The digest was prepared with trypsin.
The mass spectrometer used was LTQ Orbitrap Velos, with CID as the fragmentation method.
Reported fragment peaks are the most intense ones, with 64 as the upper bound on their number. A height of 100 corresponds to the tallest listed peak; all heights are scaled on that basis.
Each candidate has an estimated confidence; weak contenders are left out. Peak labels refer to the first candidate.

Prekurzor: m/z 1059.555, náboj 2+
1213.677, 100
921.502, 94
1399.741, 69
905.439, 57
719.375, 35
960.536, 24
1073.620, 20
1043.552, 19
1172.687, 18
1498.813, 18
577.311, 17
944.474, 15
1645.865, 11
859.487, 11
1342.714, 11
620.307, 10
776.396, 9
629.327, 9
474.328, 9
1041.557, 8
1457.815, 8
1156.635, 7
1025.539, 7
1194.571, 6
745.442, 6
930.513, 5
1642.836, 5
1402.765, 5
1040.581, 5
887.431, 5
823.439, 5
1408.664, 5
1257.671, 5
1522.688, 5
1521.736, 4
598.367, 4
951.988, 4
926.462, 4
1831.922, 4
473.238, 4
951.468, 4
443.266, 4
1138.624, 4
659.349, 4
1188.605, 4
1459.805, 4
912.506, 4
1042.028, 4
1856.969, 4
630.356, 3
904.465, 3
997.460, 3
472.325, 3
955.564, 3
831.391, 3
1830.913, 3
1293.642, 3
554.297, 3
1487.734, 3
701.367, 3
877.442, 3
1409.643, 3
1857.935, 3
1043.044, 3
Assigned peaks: y4 at 472.33 | y11 at 1213.68 | y12 at 1342.71 | y13 at 1399.74 | y14 at 1498.81 | y15 at 1645.87 | y15 2+ at 823.44 | y17 2+ at 921.50 | b4 at 473.24 | b5 at 620.31 | b6 at 719.38 | b7 at 776.40 | b8 at 905.44 | b17 at 1830.91 | y8-H2O at 912.51 | b6-H2O at 701.37 | b8-H2O at 887.43 | a8 at 877.44 | int PVFV at 443.27 | int PVFVGE at 629.33 | b17 13C at 1831.92
Shortlist:
* FQ[Deamidated]PVFVGEPSVEDTIAILR, probability 98%
Molecular formula: C98H152N22O30; Theoretical neutral mass: 2117.1045 Da; Bond coverage: 8 of 18; Measured neutral mass: 2117.095 Da; Order taken from the database: F1-Q2, P3-V4, P9-I15, A16-I17, L18-R19